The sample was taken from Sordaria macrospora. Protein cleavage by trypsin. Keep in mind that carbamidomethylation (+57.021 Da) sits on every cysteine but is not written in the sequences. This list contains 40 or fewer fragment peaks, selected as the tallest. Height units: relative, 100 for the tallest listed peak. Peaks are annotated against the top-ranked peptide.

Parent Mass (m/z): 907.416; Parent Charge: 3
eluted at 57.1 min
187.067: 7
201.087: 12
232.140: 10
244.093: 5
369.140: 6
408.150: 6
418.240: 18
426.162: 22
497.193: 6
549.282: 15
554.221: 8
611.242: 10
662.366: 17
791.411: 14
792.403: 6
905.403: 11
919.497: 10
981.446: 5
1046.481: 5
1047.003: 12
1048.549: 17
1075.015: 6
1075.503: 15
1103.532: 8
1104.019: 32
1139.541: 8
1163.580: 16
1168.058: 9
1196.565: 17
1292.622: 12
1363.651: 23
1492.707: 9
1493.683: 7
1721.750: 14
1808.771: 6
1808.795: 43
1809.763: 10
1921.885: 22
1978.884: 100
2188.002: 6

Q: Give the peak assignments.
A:
1978.884 y18
1808.795 y16
1363.651 y12
426.162 b5-18
1921.885 y17
418.240 y4
662.366 y6
1048.549 y9
1163.580 y10
549.282 y5
791.411 y7
1721.750 y15
201.087 b2
1292.622 y11
232.140 y2
611.242 b8-18
919.497 y8
1492.707 y13
1103.532 y21^2+
554.221 b7-18
369.140 b4-18
497.193 b6-18
2188.002 y21-18
1075.015 y20^2+
1046.481 y19^2+
244.093 int(EGG)

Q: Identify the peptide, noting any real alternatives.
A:
- EAEGGAGGLGLSNDEAEDEKELMSVGR: confident

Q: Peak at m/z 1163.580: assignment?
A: Identity of m/z 1163.580: y10 - the last 10 residues (DEKELMSVGR), charge 1+.

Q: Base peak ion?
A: m/z 1978.884 is labelled y18, which refers to the last 18 residues (GLSNDEAEDEKELMSVGR), charge 1+.

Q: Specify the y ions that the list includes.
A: y2, y4, y5, y6, y7, y8, y9, y10, y11, y12, y13, y15, y16, y17, y18, y19, y20 and y21.

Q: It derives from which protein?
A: eIF-2-alpha kinase activator GCN1 (SMACR_07644, A0A8S8ZWV6), residues 2663 to 2689.